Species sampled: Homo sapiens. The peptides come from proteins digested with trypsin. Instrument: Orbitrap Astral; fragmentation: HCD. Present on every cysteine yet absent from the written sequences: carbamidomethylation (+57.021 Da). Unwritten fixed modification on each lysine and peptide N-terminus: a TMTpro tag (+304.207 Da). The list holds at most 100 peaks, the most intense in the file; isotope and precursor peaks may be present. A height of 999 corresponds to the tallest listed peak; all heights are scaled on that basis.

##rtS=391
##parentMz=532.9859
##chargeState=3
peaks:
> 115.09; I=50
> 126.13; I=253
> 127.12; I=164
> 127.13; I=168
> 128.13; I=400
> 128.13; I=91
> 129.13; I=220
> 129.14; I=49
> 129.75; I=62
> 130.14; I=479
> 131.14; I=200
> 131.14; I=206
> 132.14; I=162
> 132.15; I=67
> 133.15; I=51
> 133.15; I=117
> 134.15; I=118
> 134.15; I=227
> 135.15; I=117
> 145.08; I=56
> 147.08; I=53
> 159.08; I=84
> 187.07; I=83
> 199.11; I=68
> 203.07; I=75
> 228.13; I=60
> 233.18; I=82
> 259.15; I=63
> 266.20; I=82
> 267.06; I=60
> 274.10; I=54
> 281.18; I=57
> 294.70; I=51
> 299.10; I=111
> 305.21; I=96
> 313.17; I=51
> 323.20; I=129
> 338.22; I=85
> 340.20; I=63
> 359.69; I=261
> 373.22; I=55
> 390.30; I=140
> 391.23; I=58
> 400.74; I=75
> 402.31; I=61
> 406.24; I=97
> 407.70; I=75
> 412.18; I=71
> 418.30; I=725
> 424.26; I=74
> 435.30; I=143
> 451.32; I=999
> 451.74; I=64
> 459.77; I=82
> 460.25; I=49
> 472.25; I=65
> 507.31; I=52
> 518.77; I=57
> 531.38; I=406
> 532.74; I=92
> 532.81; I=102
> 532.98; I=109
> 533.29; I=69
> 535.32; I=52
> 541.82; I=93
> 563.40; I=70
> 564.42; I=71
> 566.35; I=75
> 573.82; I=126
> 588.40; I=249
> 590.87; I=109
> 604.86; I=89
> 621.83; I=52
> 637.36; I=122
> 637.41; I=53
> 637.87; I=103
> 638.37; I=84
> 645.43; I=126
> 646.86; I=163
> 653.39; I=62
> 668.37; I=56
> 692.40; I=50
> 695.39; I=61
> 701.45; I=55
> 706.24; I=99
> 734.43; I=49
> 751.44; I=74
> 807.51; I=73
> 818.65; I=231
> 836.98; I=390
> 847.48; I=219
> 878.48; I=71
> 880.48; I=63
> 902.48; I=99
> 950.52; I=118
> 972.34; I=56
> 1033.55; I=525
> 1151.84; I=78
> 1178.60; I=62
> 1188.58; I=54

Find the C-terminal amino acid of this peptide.
K (lysine).

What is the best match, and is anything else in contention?
1. IIGGSDADIK (confidence 0.99)

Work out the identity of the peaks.
y1 451.32, b1 418.30, b2 531.38, b3 588.40, b4 645.43, b6 847.48, b8 1033.55, a1 390.30, precursor^3 532.98, IGG internal 228.13, SDA internal 274.10, cleaved tag 305.21, tag reporter 126.13, tag reporter 127.12, tag reporter 127.13, tag reporter 128.13, tag reporter 128.13, tag reporter 129.13, tag reporter 129.14, tag reporter 130.14, tag reporter 131.14, tag reporter 131.14, tag reporter 132.14, tag reporter 132.15, tag reporter 133.15, tag reporter 133.15, tag reporter 134.15, tag reporter 134.15, tag reporter 135.15

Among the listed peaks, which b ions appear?
b1, b2, b3, b4, b6 and b8.

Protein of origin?
Complement C1s subcomponent (C1S, P09871), residues 438 to 447.

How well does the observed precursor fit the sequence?
We calculate m/z 532.9866, so the error is -1.3 ppm.